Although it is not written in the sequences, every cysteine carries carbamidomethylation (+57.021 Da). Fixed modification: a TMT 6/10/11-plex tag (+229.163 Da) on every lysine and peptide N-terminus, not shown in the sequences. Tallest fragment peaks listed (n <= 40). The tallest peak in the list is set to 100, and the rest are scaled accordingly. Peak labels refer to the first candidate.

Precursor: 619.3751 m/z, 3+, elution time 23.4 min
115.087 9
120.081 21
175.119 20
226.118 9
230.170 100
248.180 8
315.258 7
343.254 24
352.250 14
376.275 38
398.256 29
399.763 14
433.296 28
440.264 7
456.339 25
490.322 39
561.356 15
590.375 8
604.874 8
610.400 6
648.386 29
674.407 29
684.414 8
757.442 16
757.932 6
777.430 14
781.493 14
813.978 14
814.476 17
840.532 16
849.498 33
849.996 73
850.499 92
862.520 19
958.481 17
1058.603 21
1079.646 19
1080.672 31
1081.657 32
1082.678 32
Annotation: 376.275 -> y1 +K, 433.296 -> y2 +G, 561.356 -> y4 +GA, 648.386 -> y5 +S, 777.430 -> y6 +E, 1058.603 -> y9 +PAL, 757.442 -> y12++ +LWR, 343.254 -> b1 +L, 456.339 -> b2 +L, 399.763 -> b4++ +WR, 604.874 -> b8++, 781.493 -> b4-NH3, 315.258 -> a1, 230.170 -> intact tag
Plausible peptides:
1. LLWRPALESGAGK 0.99
Chemical formula: C80[13C]8H144N20[15N]2O21
Monoisotopic mass: 1855.1085 Da
Precursor error: -2.7 ppm
Share of listed intensity explained: 37%
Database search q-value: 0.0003
Protein: Ribonuclease 3 (rnc, A0A3T1CK68)
Taxon: Qipengyuania flava
Measured neutral mass: 1855.103 Da
Stretches of unproven order: W3-R4, P5-L7, G10-A11

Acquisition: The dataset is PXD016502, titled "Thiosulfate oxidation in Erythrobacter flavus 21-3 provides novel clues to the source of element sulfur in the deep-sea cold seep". Sample from Qipengyuania flava. Experimental condition: strain: 21-3; genome: CP032228; material: cells; genotype: wild type; medium: 2216E marine broth in artificial seawater. Proteolytic enzyme: trypsin. Acquisition details: instrument Q Exactive Plus, fragmentation HCD.